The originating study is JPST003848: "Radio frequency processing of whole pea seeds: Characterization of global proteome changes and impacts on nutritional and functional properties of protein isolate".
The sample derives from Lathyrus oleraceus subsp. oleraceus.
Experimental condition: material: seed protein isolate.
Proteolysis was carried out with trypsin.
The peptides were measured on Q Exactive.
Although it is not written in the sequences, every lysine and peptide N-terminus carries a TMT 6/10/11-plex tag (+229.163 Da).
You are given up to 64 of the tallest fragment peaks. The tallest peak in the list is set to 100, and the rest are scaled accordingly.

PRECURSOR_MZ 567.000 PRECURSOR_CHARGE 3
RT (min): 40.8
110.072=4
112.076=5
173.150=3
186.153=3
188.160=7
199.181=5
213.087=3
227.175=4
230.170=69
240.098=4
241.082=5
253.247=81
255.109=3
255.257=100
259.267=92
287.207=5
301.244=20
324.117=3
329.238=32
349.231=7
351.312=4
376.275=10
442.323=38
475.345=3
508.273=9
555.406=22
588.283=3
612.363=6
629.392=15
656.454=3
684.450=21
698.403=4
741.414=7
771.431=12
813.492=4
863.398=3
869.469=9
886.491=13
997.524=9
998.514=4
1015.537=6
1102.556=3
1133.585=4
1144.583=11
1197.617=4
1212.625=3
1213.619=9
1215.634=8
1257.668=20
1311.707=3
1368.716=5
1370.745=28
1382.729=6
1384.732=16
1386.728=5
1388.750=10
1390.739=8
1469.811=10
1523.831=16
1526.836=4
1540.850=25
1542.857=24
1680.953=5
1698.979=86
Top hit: VLLEEQEKD(-18.01)R
Estimated confidence: fairly high
Molecular formula: C69[13C]8H129N17[15N]2O23
Matched intensity: 45%
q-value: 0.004
Neutral mass: 1697.978 Da
Fragment assignments: [(629.392, "y3"), (886.491, "y5"), (1015.537, "y6"), (508.273, "y6++"), (1144.583, "y7"), (1257.668, "y8"), (1370.745, "y9"), (329.238, "b1"), (442.323, "b2"), (555.406, "b3"), (684.450, "b4"), (813.492, "b5"), (255.109, "y2-NH3"), (612.363, "y3-NH3"), (741.414, "y4-NH3"), (869.469, "y5-NH3"), (997.524, "y6-H2O"), (998.514, "y6-NH3"), (301.244, "a1"), (656.454, "a4"), (1698.979, "parent"), (230.170, "tag ion")]